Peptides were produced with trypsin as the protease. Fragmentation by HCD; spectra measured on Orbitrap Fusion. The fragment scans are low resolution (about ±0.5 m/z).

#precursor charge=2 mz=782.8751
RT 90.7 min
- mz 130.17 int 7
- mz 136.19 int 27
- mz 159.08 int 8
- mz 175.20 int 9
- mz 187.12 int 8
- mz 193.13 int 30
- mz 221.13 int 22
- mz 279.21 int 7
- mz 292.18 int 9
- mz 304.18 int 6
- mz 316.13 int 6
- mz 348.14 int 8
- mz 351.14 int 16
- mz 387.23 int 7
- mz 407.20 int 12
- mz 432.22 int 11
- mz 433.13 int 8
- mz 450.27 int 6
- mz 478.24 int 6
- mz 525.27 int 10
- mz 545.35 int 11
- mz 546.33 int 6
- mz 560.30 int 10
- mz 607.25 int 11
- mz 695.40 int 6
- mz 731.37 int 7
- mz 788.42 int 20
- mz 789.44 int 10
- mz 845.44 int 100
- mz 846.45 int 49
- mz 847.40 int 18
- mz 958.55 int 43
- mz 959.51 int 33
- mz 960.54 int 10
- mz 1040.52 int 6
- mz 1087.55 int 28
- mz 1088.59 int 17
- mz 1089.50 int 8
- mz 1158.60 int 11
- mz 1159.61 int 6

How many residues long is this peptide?
A total of 14 residues.

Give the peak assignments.
845.44 [y7] | 846.45 [y7 13C] | 958.55 [y8] | 959.51 [y8 13C] | 193.13 [a2] | 1087.55 [y9] | 136.19 [imm Y] | 221.13 [b2] | 788.42 [y6] | 1088.59 [y9 13C] | 407.20 [b4] | 607.25 [b6] | 1158.60 [y10] | 432.22 [y3] | 545.35 [y4] | 789.44 [y6 13C] | 292.18 [b3] | 175.20 [y1] | 159.08 [imm W] | 731.37 [y5] | 304.18 [y2] | 450.27 [a5] | 1159.61 [y10 13C] | 478.24 [b5]

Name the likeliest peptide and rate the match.
GYADAEIGGWLQER
Certainty: confident

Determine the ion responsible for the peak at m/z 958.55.
m/z 958.55 = y8; the last 8 residues (IGGWLQER), charge 1+.

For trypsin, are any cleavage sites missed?
None were missed.

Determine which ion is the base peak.
m/z: 845.44 | Ion: y7 | Description: the last 7 residues (GGWLQER), charge 1+

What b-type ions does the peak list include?
b2, b3, b4, b5 and b6.